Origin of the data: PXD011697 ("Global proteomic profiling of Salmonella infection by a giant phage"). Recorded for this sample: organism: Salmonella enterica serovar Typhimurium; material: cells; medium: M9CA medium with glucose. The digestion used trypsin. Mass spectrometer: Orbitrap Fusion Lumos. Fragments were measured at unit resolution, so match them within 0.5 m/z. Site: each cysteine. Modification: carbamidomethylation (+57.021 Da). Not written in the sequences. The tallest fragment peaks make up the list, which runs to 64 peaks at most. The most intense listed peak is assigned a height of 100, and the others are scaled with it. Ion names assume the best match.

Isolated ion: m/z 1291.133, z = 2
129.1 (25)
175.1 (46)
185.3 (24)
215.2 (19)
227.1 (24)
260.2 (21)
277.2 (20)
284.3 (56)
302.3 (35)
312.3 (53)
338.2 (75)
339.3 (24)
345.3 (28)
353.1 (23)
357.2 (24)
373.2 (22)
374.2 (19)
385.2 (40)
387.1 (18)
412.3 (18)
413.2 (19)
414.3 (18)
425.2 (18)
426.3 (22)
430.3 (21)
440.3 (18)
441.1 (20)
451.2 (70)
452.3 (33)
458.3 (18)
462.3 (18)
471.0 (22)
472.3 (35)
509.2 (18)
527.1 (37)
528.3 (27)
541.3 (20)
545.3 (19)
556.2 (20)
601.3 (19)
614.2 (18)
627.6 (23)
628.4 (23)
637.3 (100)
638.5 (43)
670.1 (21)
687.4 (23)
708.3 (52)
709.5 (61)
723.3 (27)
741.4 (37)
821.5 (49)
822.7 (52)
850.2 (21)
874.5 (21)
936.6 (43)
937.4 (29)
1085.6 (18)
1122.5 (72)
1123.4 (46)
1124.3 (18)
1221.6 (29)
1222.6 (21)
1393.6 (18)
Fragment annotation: 175.1 -> y1 +R | 338.2 -> y2 +Y | 451.2 -> y3 +L | 637.3 -> y4 +W | 708.3 -> y5 +A | 821.5 -> y6 +L | 936.6 -> y7 +D | 1122.5 -> y8 +W | 1221.6 -> y9 +V | 302.3 -> b3 +TSL | 373.2 -> b4 +A | 430.3 -> b5 +G | 545.3 -> b6 +D | 874.5 -> b9 +TLD | 284.3 -> b3-H2O | 412.3 -> b5-H2O | 741.4 -> b8-H2O | 345.3 -> a4 | 638.5 -> y4 isotope | 937.4 -> y7 isotope | 1123.4 -> y8 isotope | 1222.6 -> y9 isotope
Candidate sequences:
1. TSLAGDTLDNSN[Deamidated]GIVWDLAWLYR: 75%
2. TSLAGDTLDN[Deamidated]SNGIVWDLAWLYR: 15%
Measured neutral mass: 2580.251 Da